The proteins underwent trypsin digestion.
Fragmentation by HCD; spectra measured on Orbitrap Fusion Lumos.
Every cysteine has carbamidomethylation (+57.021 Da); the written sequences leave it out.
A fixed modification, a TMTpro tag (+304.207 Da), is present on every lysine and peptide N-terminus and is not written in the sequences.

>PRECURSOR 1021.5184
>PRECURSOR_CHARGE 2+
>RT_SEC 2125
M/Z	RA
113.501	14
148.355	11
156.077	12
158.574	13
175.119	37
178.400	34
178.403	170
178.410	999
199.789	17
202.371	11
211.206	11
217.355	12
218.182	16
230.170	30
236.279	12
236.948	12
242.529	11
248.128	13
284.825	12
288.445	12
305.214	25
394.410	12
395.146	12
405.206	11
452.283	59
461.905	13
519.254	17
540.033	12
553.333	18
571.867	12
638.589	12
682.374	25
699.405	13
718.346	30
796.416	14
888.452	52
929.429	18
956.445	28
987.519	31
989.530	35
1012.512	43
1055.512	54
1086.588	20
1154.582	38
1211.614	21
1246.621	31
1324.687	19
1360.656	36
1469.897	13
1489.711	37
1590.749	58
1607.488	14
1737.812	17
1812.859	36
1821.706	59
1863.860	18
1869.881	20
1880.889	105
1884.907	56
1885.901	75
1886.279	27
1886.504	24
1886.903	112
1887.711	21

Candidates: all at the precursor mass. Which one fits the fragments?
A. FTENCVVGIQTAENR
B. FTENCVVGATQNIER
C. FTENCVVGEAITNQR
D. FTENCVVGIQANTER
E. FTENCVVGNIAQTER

D
How many b and y ions does each candidate match? 18 for A, 16 for B, 16 for C, 20 for D and 17 for E.

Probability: 99%
Annotation: y1 (175.119), intact tag (305.214), y3 (405.206), b1 (452.283), y4 (519.254), b2 (553.333), b3 (682.374), y6 (718.346), b4 (796.416), y8 (888.452), b5 (956.445), y9 (987.519), precursor-H2O²⁺ (1012.512), b6 (1055.512), y10 (1086.588), b7 (1154.582), b8 (1211.614), y11 (1246.621), b9 (1324.687), y12 (1360.656), y13 (1489.711), y14 (1590.749)